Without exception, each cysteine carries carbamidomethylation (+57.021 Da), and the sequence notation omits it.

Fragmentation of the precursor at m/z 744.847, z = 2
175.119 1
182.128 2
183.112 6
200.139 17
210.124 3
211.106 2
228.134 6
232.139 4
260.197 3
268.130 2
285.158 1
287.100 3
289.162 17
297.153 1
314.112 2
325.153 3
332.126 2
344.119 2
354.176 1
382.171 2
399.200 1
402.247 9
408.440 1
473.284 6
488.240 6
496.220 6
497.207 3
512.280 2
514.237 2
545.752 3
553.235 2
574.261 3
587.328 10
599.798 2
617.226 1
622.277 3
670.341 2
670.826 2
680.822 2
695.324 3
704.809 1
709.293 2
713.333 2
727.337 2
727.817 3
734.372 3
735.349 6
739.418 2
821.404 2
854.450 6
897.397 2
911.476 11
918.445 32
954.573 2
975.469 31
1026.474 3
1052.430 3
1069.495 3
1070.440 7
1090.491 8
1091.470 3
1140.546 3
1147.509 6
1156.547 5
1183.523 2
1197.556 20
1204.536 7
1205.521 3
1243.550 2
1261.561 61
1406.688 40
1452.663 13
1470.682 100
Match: QVGGGN[Deamidated]GPSM[Oxidation]NALGGR
Match probability: 99%
PTMs: deamidation on N6 and oxidation on M10; Calculated monoisotopic mass: 1487.6787 Da; Explained intensity: 59%; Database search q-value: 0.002; Protein match: LP18708p (nocte, Q9W2U7); Location: 2130-2145; Residues the ladder does not order: none
Interpreted peaks:
m/z 175.119: y(1)
m/z 232.139: y(2)
m/z 289.162: y(3)
m/z 402.247: y(4)
m/z 473.284: y(5)
m/z 587.328: y(6)
m/z 734.372: y(7)
m/z 821.404: y(8)
m/z 918.445: y(9)
m/z 975.469: y(10)
m/z 488.240: y(10)^2+
m/z 1090.491: y(11)
m/z 545.752: y(11)^2+
m/z 1147.509: y(12)
m/z 574.261: y(12)^2+
m/z 1204.536: y(13)
m/z 1261.561: y(14)
m/z 680.822: y(15)^2+
m/z 228.134: b(2)
m/z 285.158: b(3)
m/z 399.200: b(5)
m/z 854.450: y(9)-CH4SO
m/z 911.476: y(10)-CH4SO
m/z 1140.546: y(13)-CH4SO
m/z 1197.556: y(14)-CH4SO
m/z 1243.550: y(14)-H2O
m/z 622.277: y(14)-H2O^2+
m/z 210.124: b(2)-H2O
m/z 211.106: b(2)-NH3
m/z 268.130: b(3)-NH3
m/z 325.153: b(4)-NH3
m/z 382.171: b(5)-NH3
m/z 496.220: b(6)-H2O
m/z 497.207: b(6)-NH3
m/z 553.235: b(7)-H2O
m/z 1070.440: b(12)-NH3
m/z 1183.523: b(13)-NH3
m/z 200.139: a(2)
m/z 287.100: int(GGGN[Deamidated])
m/z 332.126: int(PSM[Oxidation])

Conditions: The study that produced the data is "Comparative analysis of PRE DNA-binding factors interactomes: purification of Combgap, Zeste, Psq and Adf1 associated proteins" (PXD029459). Derived from Drosophila melanogaster. Affinity purification coupled to mass spectrometry was used to identify proteins associated with four Polycomb Response Element DNA-binding factors (Combgap, Psq, Zeste and Adf1) in Drosophila. Nuclear extracts from S2 cells were immunoprecipitated with polyclonal antibodies against each factor or with non-immune rabbit IgG as a control, each in triplicate. Conditions of this sample: strain: S2 cells; material: nuclear extract; extract: immunoprecipitation eluate. Peptides were generated by digestion with trypsin. Measurements were performed with Orbitrap Fusion Lumos as the instrument.